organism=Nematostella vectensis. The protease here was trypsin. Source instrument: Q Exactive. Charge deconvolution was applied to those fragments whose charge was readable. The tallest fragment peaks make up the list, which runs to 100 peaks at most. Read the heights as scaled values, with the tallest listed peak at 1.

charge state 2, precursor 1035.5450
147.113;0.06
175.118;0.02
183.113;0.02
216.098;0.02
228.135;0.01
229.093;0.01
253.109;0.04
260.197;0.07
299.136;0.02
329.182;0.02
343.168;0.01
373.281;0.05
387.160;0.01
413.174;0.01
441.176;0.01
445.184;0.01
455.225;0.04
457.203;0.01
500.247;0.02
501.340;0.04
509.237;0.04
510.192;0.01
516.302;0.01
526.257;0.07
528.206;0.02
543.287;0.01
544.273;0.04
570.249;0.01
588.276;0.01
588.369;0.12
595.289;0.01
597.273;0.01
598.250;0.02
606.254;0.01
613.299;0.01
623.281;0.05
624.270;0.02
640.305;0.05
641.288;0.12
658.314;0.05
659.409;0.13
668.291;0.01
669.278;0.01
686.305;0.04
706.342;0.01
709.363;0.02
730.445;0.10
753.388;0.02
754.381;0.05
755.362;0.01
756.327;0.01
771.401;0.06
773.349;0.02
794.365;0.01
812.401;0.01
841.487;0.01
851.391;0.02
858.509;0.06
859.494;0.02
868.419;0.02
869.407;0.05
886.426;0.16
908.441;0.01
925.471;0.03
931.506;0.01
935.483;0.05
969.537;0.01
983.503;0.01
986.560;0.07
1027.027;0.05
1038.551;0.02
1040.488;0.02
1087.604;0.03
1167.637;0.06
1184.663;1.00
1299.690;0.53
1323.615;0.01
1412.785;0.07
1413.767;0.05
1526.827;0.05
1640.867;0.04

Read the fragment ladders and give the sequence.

Precursor (2+) at m/z 1035.5450: neutral mass 2069.075 Da.

y ions: C-terminus first, starting mass water plus a proton (19.018):
y1 147.113: +128.095 = K
y2 260.197: +113.084 = L/I
y3 373.281: +113.084 = L/I
y4 501.340: +128.059 = Q
y5 588.369: +87.029 = S
y6 659.409: +71.040 = A
y7 730.445: +71.036 = A
y8 858.509: +128.064 = Q
y9 986.560: +128.051 = Q
y10 1087.604: +101.044 = T
y11 1184.663: +97.059 = P
y12 1299.690: +115.027 = D
y13 1412.785: +113.095 = L/I
y14 1526.827: +114.042 = N
y15 1640.867: +114.040 = N
From the last y ion to the whole peptide (MH+): 429.22 = a gap, not read here

b series read N-terminus first; origin at a proton (1.007):
b? 329.182: +328.175 = a gap, not read here
b? 544.273: +215.091 = possibly N + T, or Q + S (order not shown)
b? 658.314: +114.041 = N
b? 771.401: +113.087 = L/I
b? 886.426: +115.025 = D

The complement of y 1640.867 lies 101.04 from b 329.182: T

Reading, N- to C-terminus: (328.175 Da)TNNLDPTQQAASQLLK (unresolved stretches are given as masses). L = Leu or Ile.

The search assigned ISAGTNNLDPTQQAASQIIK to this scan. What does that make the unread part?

328.175 Da is ISAG, whose residues add up to 328.175.
Its calculated mass is 2069.075 Da, and the precursor gives 2069.075.

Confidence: 0.99
Labelled peaks:
mz,ion
147.113,y1
183.113,b2-H2O
216.098,int TN
228.135,int NL
229.093,int NN
260.197,y2
329.182,b4
373.281,y3
387.160,int GTNN
455.225,int PTQQ
457.203,int NNLD
501.340,y4
526.257,b6-H2O
544.273,b6
588.369,y5
640.305,b7-H2O
641.288,b7-NH3
658.314,b7
659.409,y6
730.445,y7
753.388,b8-H2O
754.381,b8-NH3
771.401,b8
841.487,y8-NH3
858.509,y8
868.419,b9-H2O
869.407,b9-NH3
886.426,b9
935.483,y18^2
969.537,y9-NH3
986.560,y9
1027.027,parent-NH3^2
1087.604,y10
1167.637,y11-NH3
1184.663,y11
1299.690,y12
1323.615,b13-NH3
1412.785,y13
1526.827,y14
1640.867,y15